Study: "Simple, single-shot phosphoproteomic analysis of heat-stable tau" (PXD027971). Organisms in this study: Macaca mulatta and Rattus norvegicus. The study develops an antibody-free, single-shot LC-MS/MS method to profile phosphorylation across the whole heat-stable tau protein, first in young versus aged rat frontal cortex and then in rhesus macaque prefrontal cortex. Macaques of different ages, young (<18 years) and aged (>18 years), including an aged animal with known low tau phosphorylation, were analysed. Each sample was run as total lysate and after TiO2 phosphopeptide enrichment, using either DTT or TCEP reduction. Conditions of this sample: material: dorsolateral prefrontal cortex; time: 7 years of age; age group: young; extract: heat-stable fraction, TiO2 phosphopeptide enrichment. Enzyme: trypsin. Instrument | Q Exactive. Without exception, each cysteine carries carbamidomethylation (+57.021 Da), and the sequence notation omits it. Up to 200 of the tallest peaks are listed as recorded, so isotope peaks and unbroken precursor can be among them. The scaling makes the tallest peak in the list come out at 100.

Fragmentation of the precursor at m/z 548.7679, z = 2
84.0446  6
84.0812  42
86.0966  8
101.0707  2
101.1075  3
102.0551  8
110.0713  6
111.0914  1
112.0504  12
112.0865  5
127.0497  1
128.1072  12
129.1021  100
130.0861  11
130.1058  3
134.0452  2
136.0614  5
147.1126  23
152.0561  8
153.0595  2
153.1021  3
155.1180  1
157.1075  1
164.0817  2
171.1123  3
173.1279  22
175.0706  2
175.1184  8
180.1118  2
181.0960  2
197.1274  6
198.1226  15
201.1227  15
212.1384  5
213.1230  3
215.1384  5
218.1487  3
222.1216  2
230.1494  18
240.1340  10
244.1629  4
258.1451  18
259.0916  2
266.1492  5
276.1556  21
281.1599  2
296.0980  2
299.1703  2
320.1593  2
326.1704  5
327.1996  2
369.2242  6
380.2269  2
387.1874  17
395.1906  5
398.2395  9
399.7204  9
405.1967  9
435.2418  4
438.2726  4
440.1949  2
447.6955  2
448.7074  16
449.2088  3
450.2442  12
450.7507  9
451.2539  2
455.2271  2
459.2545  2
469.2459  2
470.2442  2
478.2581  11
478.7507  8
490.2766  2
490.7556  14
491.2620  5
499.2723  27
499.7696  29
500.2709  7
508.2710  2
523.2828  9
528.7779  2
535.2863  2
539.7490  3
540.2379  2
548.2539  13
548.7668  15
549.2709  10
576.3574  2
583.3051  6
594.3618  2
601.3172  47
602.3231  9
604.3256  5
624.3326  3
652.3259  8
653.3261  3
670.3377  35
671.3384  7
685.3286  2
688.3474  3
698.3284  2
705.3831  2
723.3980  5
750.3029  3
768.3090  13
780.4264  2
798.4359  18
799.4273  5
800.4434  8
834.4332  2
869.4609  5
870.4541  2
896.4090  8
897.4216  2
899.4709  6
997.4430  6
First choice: VTKS(ph)PVEEK - very high, 99%
Modified residues: phosphorylation on S4
Formula: C44H78N11O19P
Calculated mass: 1095.5213 Da
Precursor neutral mass: 1095.521 Da
Termini: one end was not made by the enzyme
Order not shown by the fragments: V1-T2, P5-V6
Peak annotations: y1 at 147.1126 | y2 at 276.1556 | y3 at 405.1967 | y5 at 601.3172 | y6 at 768.3090 | y7 at 896.4090 | y7 2+ at 448.7074 | b2 at 201.1227 | y1-H2O at 129.1021 | y1-NH3 at 130.0861 | y2-H2O at 258.1451 | y3-H2O at 387.1874 | y5-H2O at 583.3051 | y6-H3PO4 at 670.3377 | y6-H2O at 750.3029 | y7-H3PO4 at 798.4359 | y7-H3PO4 2+ at 399.7204 | y7-NH3 2+ at 440.1949 | y8-H3PO4 at 899.4709 | y8-H3PO4 2+ at 450.2442 | b4-H3PO4 at 398.2395 | b6-H3PO4 at 594.3618 | b7-H3PO4 at 723.3980 | a2 at 173.1279 | parent 2+ at 548.7668 | internal PV at 197.1274 | internal TK-H2O at 212.1384 | internal TK at 230.1494 | internal EE at 259.0916 | internal KS(ph) at 296.0980 | internal PVE at 326.1704 | immonium E-H2O at 84.0446 | immonium K-NH3 at 84.0812 | immonium K at 101.1075 | immonium E at 102.0551 | y1-H2O iso1 at 130.1058 | y7 2+ iso1 at 449.2088 | parent 2+ iso1 at 549.2709 | y5 iso1 at 602.3231 | y6-H3PO4 iso1 at 671.3384